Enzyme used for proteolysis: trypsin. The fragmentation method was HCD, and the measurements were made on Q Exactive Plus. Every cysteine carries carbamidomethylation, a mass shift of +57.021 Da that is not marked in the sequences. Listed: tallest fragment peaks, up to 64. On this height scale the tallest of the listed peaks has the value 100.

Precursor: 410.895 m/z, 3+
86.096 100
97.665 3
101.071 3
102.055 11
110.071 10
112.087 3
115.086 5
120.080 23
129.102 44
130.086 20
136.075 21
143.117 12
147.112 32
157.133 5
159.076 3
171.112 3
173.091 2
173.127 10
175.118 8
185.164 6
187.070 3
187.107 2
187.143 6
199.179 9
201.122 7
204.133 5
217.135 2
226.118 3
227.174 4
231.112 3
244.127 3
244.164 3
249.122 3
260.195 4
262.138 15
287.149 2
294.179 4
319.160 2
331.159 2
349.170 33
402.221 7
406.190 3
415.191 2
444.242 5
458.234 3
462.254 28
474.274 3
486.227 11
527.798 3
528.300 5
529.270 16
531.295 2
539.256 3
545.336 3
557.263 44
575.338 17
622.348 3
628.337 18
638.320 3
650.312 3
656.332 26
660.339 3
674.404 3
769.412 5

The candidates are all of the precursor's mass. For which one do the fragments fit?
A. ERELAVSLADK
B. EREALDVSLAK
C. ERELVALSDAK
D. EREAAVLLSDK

Option D: EREAAVLLSDK. The matched b and y ions number 3 for A, 3 for B, 2 for C and 11 for D.

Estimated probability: 99%
Peaks accounted for: imm. L/I = 86.096 | y1-H2O = 129.102 | b5 = 557.263 | y3 = 349.170 | y1 = 147.112 | y4 = 462.254 | b6 = 656.332 | y1-NH3 = 130.086 | a6 = 628.337 | y5 = 575.338 | a5 = 529.270 | y2 = 262.138 | int AV-CO = 143.117 | b4 = 486.227 | a1 = 102.055 | int LS-CO = 173.127 | int LL-CO = 199.179 | int LS = 201.122 | b7 = 769.412 | y4-H2O = 444.242 | int LL = 227.174 | y2-H2O = 244.127 | y6 = 674.404 | int AV = 171.112 | a4 = 458.234 | b6-H2O = 638.320 | imm. R-NH3 = 112.087 | b5-H2O = 539.256 | b3 = 415.191 | y3-H2O = 331.159